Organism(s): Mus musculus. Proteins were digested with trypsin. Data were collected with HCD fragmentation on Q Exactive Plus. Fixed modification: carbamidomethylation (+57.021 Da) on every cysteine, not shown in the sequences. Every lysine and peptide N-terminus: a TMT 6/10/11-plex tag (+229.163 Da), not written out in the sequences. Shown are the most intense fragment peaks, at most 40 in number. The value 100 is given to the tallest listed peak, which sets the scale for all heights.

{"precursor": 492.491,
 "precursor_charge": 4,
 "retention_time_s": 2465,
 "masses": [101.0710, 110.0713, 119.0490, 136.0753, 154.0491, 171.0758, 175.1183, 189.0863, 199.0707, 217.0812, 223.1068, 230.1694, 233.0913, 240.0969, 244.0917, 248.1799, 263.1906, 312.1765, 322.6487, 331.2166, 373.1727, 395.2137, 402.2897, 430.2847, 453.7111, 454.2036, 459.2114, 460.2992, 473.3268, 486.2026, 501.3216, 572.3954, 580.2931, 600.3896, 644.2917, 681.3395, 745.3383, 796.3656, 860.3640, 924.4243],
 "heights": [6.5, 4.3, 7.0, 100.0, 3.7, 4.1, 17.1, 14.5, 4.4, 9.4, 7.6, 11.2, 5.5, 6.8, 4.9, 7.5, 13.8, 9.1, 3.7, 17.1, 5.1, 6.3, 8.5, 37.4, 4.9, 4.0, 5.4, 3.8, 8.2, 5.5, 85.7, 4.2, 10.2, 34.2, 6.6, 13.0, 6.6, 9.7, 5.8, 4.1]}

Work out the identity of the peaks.
175.1183  y1 +R
312.1765  y2 +H
459.2114  y3 +M[Oxidation]
644.2917  y5 +GQ
322.6487  y5++
745.3383  y6 +T
373.1727  y6++
860.3640  y7 +D
331.2166  b1 +T
430.2847  b2 +V
501.3216  b3 +A
600.3896  b4 +V
395.2137  y3-CH4SO
580.2931  y5-CH4SO
681.3395  y6-CH4SO
796.3656  y7-CH4SO
924.4243  y8-CH4SO
486.2026  y8-NH3++
402.2897  a2
473.3268  a3
572.3954  a4
189.0863  int SE-CO
199.0707  int SE-H2O
217.0812  int SE
244.0917  int QD
101.0710  Imm-Q
110.0713  Imm-H
136.0753  Imm-Y
230.1694  cleaved tag

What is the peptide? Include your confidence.
TVAVYSEQDTGQM[Oxidation]HR (99%)

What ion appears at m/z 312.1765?
m/z 312.1765, ion y2, the last 2 residues (HR), charge 1+.

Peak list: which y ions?
y1, y2, y3, y5, y6 and y7.

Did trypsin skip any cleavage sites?
No site was missed.